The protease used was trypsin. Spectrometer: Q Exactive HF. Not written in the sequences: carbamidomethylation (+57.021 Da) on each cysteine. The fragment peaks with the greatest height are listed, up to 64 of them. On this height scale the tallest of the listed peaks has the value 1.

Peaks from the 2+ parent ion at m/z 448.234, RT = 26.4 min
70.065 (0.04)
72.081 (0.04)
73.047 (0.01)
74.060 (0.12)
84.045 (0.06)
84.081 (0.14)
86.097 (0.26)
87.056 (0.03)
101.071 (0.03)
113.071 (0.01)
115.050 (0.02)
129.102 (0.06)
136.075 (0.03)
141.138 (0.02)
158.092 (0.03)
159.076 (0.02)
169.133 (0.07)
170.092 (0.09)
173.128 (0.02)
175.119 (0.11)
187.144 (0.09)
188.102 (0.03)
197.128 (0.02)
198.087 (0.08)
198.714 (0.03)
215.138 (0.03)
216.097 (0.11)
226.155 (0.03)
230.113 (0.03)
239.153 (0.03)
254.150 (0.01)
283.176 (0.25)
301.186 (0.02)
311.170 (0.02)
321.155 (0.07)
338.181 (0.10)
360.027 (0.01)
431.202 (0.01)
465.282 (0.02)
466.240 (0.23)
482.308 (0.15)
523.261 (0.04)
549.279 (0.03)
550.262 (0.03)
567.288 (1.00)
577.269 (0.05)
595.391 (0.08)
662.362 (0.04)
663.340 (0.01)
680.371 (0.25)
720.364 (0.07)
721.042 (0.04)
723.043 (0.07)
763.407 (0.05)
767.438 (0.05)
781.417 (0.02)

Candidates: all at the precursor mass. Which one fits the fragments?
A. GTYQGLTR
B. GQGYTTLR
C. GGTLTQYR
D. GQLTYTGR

C fits best.

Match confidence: 99%
Marked peaks: y1 (175.119); y2 (338.181); y3 (466.240); y4 (567.288); y5 (680.371); y6 (781.417); b2 (115.050); b3 (216.097); y1-17 (158.092); y2-17 (321.155); y4-18 (549.279); y4-17 (550.262); y5-18 (662.362); y5-17 (663.340); y6-18 (763.407); b3-18 (198.087); b4-18 (311.170); a2 (87.056); a3 (188.102); internal GT (159.076); internal TL-28 (187.144); internal TL-18 (197.128); internal TL (215.138); internal TQ (230.113); immonium T (74.060); immonium Q-17 (84.045); immonium L/I (86.097); immonium Q (101.071); immonium Y (136.075)